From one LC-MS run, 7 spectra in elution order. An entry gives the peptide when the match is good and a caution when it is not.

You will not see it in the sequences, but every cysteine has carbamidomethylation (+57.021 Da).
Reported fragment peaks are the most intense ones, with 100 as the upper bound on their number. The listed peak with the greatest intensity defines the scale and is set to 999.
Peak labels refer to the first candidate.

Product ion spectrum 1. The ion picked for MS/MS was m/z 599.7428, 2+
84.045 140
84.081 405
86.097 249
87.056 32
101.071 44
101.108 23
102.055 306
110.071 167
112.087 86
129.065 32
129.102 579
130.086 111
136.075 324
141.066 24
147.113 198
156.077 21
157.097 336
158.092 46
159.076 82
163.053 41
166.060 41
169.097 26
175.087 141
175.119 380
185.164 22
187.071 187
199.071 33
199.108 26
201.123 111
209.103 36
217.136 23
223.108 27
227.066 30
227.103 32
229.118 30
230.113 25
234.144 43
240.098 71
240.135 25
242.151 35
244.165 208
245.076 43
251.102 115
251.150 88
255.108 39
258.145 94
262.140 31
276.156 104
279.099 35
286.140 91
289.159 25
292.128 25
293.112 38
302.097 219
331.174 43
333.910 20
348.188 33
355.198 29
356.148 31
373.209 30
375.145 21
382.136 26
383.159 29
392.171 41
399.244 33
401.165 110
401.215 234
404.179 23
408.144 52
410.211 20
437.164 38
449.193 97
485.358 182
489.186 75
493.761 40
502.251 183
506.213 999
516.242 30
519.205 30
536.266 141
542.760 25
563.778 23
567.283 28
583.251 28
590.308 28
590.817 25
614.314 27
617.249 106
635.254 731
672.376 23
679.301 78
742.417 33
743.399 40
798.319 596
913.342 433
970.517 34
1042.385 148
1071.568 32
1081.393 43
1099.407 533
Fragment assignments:
175.119	y1
392.171	y3
449.193	y4
506.213	y5
635.254	y6
798.319	y7
913.342	y8
1042.385	y9
1099.407	y10
157.097	b2
286.140	b3
401.165	b4
158.092	y1-NH3
375.145	y3-NH3
489.186	y5-NH3
617.249	y6-H2O
1081.393	y10-H2O
383.159	b4-H2O
129.102	a2
258.145	a3
159.076	internal GE-CO
187.071	internal GE
227.066	internal ED-H2O
245.076	internal ED
251.102	internal DY-CO
279.099	internal DY
293.112	internal YE
302.097	internal GED
84.045	imm. E-H2O
102.055	imm. E
112.087	imm. R-NH3
136.075	imm. Y
Ranking:
* VGEDYEGGGCR | 0.99
Error: -0.8 ppm
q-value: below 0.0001
Precursor neutral mass: 1197.471 Da

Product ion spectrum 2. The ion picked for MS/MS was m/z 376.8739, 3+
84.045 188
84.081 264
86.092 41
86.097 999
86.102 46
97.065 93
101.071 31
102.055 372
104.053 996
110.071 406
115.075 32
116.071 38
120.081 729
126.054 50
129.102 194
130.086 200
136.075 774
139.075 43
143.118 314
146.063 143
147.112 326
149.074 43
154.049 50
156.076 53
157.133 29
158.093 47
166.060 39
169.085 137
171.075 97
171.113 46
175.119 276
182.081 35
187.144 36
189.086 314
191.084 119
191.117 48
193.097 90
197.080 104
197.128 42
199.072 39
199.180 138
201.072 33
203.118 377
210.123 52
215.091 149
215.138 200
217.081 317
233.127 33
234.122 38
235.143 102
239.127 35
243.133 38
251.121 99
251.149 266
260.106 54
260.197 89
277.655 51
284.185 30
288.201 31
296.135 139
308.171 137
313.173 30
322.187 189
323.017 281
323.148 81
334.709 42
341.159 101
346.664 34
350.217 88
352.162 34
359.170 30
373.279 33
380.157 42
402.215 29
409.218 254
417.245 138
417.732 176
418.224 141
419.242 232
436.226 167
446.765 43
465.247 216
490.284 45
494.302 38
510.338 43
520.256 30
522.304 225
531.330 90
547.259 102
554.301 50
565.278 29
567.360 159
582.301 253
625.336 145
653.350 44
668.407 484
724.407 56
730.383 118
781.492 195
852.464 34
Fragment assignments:
147.112	y1
260.197	y2
373.279	y3
187.144	y3^2+
510.338	y4
567.360	y5
284.185	y5^2+
668.407	y6
334.709	y6^2+
781.492	y7
129.102	y1-H2O
130.086	y1-NH3
446.765	y8-H2O^2+
490.284	y9-H2O^2+
201.072	b2-H2O
191.084	a2
296.135	internal TGH
308.171	internal GHL
409.218	internal ITGH
84.045	imm. E-H2O
84.081	imm. K-NH3
86.097	imm. L/I
102.055	imm. E
104.053	imm. M
110.071	imm. H
Ranking:
* MSEITGHLIK | 0.99
Error: -0.9 ppm
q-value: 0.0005
Taxon: Mus musculus
Precursor neutral mass: 1127.600 Da

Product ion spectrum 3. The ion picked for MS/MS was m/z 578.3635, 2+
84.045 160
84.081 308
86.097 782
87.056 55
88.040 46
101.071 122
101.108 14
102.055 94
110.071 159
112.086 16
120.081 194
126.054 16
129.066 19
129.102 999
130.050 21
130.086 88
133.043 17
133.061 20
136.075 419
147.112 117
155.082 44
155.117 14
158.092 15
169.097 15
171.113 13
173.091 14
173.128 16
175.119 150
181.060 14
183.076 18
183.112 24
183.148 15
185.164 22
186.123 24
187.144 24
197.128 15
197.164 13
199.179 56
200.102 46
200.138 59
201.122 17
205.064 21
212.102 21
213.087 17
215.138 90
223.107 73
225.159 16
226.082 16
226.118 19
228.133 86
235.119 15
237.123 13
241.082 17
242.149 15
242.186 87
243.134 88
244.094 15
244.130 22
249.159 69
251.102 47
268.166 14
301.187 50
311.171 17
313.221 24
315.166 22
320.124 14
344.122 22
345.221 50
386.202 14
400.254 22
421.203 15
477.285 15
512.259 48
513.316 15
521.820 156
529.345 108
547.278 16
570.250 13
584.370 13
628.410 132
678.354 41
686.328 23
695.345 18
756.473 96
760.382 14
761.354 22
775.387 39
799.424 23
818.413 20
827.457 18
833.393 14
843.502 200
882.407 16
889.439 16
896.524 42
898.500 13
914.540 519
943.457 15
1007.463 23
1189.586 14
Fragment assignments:
175.119	y1
345.221	y3
529.345	y5
628.410	y6
756.473	y7
843.502	y8
914.540	y9
521.820	y10^2+
242.186	b2
313.221	b3
400.254	b4
158.092	y1-NH3
896.524	y9-H2O
225.159	b2-NH3
242.149	internal AIG
315.166	internal SQV
386.202	internal ASQV
84.045	imm. Q-NH3
84.081	imm. K-NH3
86.097	imm. L/I
101.071	imm. Q
101.108	imm. K
112.086	imm. R-NH3
Ranking:
* LKASQVAIGIR | 0.99
Error: -0.9 ppm
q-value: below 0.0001
Taxon: Mus musculus
Precursor neutral mass: 1154.712 Da

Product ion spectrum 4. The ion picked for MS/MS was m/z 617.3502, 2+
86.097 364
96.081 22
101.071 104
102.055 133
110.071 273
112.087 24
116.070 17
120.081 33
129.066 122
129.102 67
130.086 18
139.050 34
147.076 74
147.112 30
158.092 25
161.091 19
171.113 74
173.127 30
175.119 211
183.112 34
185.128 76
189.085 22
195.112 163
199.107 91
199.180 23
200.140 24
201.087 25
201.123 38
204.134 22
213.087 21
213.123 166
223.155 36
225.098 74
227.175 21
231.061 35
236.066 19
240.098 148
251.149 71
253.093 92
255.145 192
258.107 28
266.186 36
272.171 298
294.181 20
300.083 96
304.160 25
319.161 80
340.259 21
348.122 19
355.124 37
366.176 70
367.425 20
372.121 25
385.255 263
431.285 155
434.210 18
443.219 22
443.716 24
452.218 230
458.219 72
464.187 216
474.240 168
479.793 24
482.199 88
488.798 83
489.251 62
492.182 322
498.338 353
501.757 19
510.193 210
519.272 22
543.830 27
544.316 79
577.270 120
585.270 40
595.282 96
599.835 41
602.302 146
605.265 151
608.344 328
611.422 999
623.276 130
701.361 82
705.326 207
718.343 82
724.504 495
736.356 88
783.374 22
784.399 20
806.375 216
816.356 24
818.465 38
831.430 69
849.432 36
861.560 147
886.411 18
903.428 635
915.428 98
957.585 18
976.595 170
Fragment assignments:
175.119	y1
272.171	y2
385.255	y3
498.338	y4
611.422	y5
724.504	y6
861.560	y7
431.285	y7^2+
976.595	y8
488.798	y8^2+
258.107	b2
510.193	b4
623.276	b5
736.356	b6
158.092	y1-NH3
255.145	y2-NH3
479.793	y8-H2O^2+
544.316	y9-NH3^2+
240.098	b2-H2O
355.124	b3-H2O
492.182	b4-H2O
605.265	b5-H2O
718.343	b6-H2O
831.430	b7-H2O
102.055	a1
482.199	a4
595.282	a5
608.344	precursor-H2O^2+
199.180	internal II-CO
223.155	internal HI-CO
225.098	internal DH-CO
227.175	internal II
251.149	internal HI
253.093	internal DH
340.259	internal III
366.176	internal DHI
86.097	imm. L/I
101.071	imm. Q
110.071	imm. H
112.087	imm. R-NH3
Ranking:
* EQDHIIIIPR | 0.99
Error: -1.5 ppm
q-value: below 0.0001
Taxon: Mus musculus
Precursor neutral mass: 1232.686 Da

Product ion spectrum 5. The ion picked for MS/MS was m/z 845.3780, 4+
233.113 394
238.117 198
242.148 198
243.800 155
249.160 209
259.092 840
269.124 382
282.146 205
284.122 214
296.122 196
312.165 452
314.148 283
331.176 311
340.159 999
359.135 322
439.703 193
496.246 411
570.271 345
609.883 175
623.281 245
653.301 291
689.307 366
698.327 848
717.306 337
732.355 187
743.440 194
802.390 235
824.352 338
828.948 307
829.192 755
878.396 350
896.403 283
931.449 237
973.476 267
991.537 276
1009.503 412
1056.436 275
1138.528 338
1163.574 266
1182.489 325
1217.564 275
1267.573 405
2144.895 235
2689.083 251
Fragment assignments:
233.113	y2
802.390	y7
824.352	b8
1182.489	b12
249.160	a2
Ranking:
* LYQSAGGM[Oxidation]PGGM[Oxidation]PGGFPGGGAPPSGGASSGPTIEEVD | 0.60
Precursor neutral mass: 3377.483 Da

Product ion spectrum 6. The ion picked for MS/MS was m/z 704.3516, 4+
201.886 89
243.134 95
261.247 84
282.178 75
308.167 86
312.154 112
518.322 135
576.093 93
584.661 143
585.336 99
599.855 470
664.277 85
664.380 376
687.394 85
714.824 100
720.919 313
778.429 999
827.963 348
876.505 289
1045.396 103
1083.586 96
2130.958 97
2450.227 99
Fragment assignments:
518.322	y9^2+
599.855	y10^2+
664.380	y11^2+
720.919	y12^2+
778.429	y13^2+
827.963	y14^2+
876.505	y15^2+
584.661	y15^3+
1045.396	b9-H2O
243.134	internal LE
312.154	internal PVD
Ranking:
* GDYWHSDTTPVDLEYPLLRPVGQR | 0.90
Error: +0.0 ppm
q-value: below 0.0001
Taxon: Mus musculus
Precursor neutral mass: 2813.377 Da

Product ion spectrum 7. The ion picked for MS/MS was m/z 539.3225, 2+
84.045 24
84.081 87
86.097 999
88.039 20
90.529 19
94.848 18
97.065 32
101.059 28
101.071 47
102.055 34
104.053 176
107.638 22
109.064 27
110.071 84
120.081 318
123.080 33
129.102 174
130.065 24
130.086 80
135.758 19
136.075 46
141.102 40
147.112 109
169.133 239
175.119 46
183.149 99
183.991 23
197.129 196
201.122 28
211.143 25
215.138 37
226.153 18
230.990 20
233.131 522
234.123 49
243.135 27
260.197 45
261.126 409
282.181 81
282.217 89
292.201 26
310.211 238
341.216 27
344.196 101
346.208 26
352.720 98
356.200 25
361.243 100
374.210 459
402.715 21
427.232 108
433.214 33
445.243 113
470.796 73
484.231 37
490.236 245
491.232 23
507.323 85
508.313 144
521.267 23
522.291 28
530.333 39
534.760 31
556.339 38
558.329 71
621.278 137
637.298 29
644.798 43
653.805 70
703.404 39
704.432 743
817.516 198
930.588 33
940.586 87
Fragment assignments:
147.112	y1
260.197	y2
361.243	y3
508.313	y4
704.432	y6
352.720	y6^2+
817.516	y7
261.126	b2
374.210	b3
129.102	y1-H2O
130.086	y1-NH3
197.129	b2-CH4SO
310.211	b3-CH4SO
356.200	b3-H2O
233.131	a2
507.323	precursor-CH4SO^2+
183.149	internal LP-CO
211.143	internal LP
215.138	internal TL
344.196	internal PVF
445.243	internal PVFT
558.329	internal PVFTL
84.081	imm. K-NH3
86.097	imm. L/I
104.053	imm. M
120.081	imm. F
Ranking:
* M[Oxidation]LLPVFTLK | 0.99
Error: +0.1 ppm
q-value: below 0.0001
Taxon: Mus musculus
Precursor neutral mass: 1076.630 Da

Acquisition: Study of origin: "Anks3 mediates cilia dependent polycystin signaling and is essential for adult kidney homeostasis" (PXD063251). This sample is of Mus musculus origin. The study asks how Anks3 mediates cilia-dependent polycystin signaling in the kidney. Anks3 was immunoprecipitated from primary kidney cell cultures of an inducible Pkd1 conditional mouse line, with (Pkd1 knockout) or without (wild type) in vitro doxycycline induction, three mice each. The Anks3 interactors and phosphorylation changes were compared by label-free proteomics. The sample: strain: Pkd1 flox/flox; Pax8rtTA; TetOCre; material: primary kidney cell culture; extract: anti-Anks3 immunoprecipitate, 75 kDa gel band. Enzyme: trypsin. Note that the instrument was Q Exactive Plus.